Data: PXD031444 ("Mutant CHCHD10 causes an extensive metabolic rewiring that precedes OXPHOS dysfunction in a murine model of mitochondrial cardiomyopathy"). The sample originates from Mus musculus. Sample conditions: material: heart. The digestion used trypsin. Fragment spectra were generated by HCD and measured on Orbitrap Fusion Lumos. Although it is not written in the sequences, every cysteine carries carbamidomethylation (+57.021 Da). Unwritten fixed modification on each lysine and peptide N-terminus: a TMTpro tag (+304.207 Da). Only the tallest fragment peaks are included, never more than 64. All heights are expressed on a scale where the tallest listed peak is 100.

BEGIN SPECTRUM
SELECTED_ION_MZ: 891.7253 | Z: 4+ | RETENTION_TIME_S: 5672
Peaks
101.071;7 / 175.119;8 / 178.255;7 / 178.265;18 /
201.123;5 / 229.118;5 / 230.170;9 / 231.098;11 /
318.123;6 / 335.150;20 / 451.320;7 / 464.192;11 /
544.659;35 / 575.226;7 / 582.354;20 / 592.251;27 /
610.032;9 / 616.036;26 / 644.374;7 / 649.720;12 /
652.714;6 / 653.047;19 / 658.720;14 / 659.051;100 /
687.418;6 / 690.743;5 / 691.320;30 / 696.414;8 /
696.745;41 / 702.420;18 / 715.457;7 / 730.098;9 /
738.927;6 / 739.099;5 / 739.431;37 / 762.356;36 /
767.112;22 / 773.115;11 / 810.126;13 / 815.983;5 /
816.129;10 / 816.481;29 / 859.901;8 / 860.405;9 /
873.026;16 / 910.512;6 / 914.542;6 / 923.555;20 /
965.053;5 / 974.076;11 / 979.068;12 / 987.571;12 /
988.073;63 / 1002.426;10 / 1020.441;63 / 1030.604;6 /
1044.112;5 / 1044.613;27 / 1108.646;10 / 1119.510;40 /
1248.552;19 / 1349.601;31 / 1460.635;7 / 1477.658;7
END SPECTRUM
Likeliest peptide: KKMESDLTQLQTEVEEAVQECR
P(correct): 99%
Formula: C132[13C]21H258N34[15N]6O51S2
Calculated monoisotopic mass: 3562.8793 Da
Mass error: -2.0 ppm
Share of listed intensity explained: 53%
Cleavages seen: 16 of 21
Source protein: Myosin-6 (Myh6, Q02566)
Organism: Mus musculus
Order taken from the database: K1-E4, S5-D6
Labelled peaks: y1 at 175.119, y2 at 335.150, y3 at 464.192, y4 at 592.251, y5 at 691.320, y6 at 762.356, y8 at 1020.441, y9 at 1119.510, y10 at 1248.552, y11 at 1349.601, y12 at 1477.658, y14^2 at 859.901, b4^2 at 715.457, b6^2 at 816.481, b6^3 at 544.659, b7^2 at 873.026, b7^3 at 582.354, b8^2 at 923.555, b8^3 at 616.036, b9^2 at 987.571, b9^3 at 658.720, b10^2 at 1044.112, b10^3 at 696.414, b11^3 at 739.099, y2-17 at 318.123, y4-17 at 575.226, y8-18 at 1002.426, y12-17 at 1460.635, b8-18^2 at 914.542, b9-17^2 at 979.068, DL-28 internal at 201.123, DL internal at 229.118, TE internal at 231.098, Q immonium at 101.071, y14^2 M+1 at 860.405